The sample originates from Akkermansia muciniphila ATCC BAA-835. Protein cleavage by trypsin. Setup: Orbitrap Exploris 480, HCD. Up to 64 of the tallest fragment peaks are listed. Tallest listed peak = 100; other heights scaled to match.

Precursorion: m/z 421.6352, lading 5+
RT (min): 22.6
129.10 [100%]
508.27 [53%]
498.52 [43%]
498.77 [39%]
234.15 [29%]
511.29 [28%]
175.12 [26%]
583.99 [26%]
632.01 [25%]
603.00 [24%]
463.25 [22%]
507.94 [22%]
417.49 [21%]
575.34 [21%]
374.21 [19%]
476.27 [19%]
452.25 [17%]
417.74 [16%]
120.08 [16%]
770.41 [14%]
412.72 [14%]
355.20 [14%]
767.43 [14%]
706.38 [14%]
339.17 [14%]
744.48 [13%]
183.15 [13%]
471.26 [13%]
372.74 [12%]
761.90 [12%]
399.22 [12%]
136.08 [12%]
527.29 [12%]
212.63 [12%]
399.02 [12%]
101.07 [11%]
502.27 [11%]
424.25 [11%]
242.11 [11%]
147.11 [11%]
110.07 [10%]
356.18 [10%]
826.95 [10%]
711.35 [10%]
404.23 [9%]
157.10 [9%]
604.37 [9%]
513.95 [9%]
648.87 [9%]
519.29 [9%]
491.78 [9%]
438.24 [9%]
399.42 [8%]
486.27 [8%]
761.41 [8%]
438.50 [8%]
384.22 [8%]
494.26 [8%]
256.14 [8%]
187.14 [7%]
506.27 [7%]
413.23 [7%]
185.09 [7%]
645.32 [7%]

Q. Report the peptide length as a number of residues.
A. 18 residues in total.

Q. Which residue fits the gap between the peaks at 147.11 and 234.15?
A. The interval measures 87.04 and matches serine (S), residue mass 87.03.

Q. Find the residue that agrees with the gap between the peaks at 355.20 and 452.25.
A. The peaks are 97.05 apart, matching proline (P) with residue mass 97.05.

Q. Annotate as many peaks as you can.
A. {"129.10": "y(1)-H2O", "234.15": "y(2)", "583.99": "y(14)+++", "632.01": "y(16)+++", "603.00": "y(15)+++", "476.27": "y(4)", "452.25": "b(5)", "770.41": "y(12)++", "355.20": "b(4)", "767.43": "y(6)", "706.38": "y(11)++", "339.17": "int. PSGP", "183.15": "a(2)", "471.26": "y(11)+++", "761.90": "y(12)-NH3++", "399.22": "y(17)^5 M+1", "136.08": "imm. Y", "399.02": "y(17)^5", "101.07": "imm. Q", "424.25": "a(5)", "242.11": "int. PSG", "147.11": "y(1)", "826.95": "y(13)++", "604.37": "y(5)", "513.95": "y(12)+++", "648.87": "y(10)++", "491.78": "y(8)++", "399.42": "y(17)^5 M+2", "761.41": "y(12)-H2O++"}

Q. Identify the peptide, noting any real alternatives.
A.
1. IPSGPIQDKWSKYKLESK (confidence 0.99)